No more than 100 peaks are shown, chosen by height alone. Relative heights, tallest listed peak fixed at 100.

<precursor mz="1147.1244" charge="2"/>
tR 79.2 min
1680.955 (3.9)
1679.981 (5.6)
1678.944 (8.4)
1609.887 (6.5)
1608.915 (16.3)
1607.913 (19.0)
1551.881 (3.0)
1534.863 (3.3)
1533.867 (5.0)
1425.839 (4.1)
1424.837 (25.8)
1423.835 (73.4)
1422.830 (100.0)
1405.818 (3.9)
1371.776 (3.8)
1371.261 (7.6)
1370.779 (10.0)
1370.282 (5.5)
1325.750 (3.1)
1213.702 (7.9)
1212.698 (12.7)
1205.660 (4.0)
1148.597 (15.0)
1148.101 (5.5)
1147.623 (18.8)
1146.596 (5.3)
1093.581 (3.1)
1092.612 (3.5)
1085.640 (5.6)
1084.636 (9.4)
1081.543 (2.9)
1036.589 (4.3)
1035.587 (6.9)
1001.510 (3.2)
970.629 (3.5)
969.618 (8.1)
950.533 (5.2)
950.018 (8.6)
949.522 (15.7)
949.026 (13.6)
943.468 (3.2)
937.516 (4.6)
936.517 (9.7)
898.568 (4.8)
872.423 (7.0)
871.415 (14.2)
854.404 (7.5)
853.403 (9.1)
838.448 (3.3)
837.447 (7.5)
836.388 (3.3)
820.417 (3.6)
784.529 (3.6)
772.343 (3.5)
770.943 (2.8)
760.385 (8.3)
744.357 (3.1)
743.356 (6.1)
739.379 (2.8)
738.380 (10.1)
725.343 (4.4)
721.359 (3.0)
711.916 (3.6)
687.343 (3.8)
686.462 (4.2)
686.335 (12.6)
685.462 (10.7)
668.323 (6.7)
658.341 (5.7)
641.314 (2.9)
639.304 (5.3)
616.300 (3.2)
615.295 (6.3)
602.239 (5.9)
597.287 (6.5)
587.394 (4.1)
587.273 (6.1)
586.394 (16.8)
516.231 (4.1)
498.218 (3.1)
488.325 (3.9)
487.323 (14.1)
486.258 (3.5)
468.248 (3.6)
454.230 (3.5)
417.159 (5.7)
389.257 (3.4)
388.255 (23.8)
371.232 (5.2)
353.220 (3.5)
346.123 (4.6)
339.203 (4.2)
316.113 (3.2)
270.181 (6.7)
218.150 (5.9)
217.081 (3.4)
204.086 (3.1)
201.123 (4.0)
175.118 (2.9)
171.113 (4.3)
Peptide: GLVTDEAGQPIQDANVVVVGIAK
Match probability: 0.99
Alternatives: none close
Modifications: none
Calculated mass: 2292.2325 Da
Precursor error: +0.8 ppm
Explained intensity: 69%
Backbone bonds with an ion: 18 of 22
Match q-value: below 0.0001
Source protein: Peptidase M14 domain-containing protein (A0A7M7QXF9)
Neutral mass: 2292.234 Da
Ion assignments:
m/z 171.113: b2
m/z 201.123: y2-NH3
m/z 217.081: internal-TD
m/z 218.150: y2
m/z 270.181: b3
m/z 316.113: internal-DEA
m/z 339.203: internal-QPI
m/z 346.123: internal-TDE
m/z 353.220: b4-H2O
m/z 371.232: b4
m/z 388.255: y4
m/z 389.257: y4 13C
m/z 417.159: internal-TDEA
m/z 454.230: internal-PIQD
m/z 468.248: b5-H2O
m/z 486.258: b5
m/z 487.323: y5
m/z 488.325: y5 13C
m/z 586.394: y6
m/z 587.394: y6 13C
m/z 597.287: b6-H2O
m/z 615.295: b6
m/z 616.300: b6 13C
m/z 639.304: internal-PIQDAN
m/z 658.341: a7
m/z 668.323: b7-H2O
m/z 685.462: y7
m/z 686.335: b7
m/z 686.462: y7 13C
m/z 687.343: b7 13C
m/z 711.916: y14²⁺
m/z 725.343: b8-H2O
m/z 743.356: b8
m/z 744.357: b8 13C
m/z 784.529: y8
m/z 853.403: b9-H2O
m/z 854.404: b9-H2O 13C
m/z 871.415: b9
m/z 872.423: b9 13C
m/z 898.568: y9
m/z 969.618: y10
m/z 970.629: y10 13C
m/z 1081.543: b11
m/z 1084.636: y11
m/z 1085.640: y11 13C
m/z 1212.698: y12
m/z 1213.702: y12 13C
m/z 1405.818: y14-NH3
m/z 1422.830: y14
m/z 1423.835: y14 13C
m/z 1424.837: y14 13C2
m/z 1425.839: y14 13C3
m/z 1533.867: y15-NH3
m/z 1534.863: y15-NH3 13C
m/z 1607.913: y16
m/z 1608.915: y16 13C
m/z 1678.944: y17

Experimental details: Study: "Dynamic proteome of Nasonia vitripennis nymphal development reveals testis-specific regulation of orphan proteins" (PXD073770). Sample origin: Nasonia vitripennis. The digestion used trypsin. The experiment used Q Exactive HF as its mass spectrometer.